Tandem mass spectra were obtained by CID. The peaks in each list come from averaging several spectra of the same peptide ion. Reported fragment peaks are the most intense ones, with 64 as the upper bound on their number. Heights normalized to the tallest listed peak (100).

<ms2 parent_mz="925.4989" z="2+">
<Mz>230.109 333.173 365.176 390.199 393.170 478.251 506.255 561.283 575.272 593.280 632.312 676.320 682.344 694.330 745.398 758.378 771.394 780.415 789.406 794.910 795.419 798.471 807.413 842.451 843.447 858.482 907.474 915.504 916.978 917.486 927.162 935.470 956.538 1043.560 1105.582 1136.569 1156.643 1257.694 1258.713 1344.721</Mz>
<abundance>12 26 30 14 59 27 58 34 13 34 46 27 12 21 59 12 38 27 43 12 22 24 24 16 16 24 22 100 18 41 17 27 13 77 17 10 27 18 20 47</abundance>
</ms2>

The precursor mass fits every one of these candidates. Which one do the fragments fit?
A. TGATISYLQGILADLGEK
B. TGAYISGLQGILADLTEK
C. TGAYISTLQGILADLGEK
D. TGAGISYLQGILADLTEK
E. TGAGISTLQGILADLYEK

Answer C: TGAYISTLQGILADLGEK. Matched b and y fragment ions: 13 for A, 7 for B, 18 for C, 2 for D and 1 for E.

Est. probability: 0.99
Peaks accounted for:
- b3, 230.109
- y3, 333.173
- a4, 365.176
- b4, 393.170
- b5, 506.255
- y5, 561.283
- b6-H2O, 575.272
- b6, 593.280
- y6, 632.312
- b7-H2O, 676.320
- b7, 694.330
- y7, 745.398
- b8-H2O, 789.406
- b8, 807.413
- y8, 858.482
- a9, 907.474
- y9, 915.504
- precursor-NH3^2, 916.978
- b9, 935.470
- y10, 1043.560
- b11, 1105.582
- y11, 1156.643
- y12, 1257.694
- y12 13C, 1258.713
- y13, 1344.721